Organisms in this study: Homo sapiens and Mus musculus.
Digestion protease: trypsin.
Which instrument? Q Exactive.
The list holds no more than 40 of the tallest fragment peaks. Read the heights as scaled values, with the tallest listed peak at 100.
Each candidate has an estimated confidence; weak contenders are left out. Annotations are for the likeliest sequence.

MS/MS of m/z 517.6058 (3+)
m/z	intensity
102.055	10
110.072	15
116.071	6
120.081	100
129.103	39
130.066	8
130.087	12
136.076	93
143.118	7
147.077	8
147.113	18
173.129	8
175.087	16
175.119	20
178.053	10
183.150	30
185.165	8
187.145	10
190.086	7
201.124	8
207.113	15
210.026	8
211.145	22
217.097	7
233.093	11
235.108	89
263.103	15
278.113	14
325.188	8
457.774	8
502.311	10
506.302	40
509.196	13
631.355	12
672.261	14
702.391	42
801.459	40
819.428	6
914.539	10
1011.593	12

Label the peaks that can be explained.
m/z 102.06: imm E
m/z 120.08: imm F
m/z 136.08: imm Y
m/z 175.12: y1
m/z 183.15: int PL-CO
m/z 211.15: int PL
m/z 235.11: a2
m/z 263.10: b2
m/z 278.11: int YN
m/z 325.19: int NPL
m/z 457.77: y8^2
m/z 502.31: y4
m/z 506.30: y9^2
m/z 631.36: y5
m/z 702.39: y6
m/z 801.46: y7
m/z 914.54: y8
m/z 1011.59: y9

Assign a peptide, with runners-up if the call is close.
DFYNPLVAEAQKR, 0.99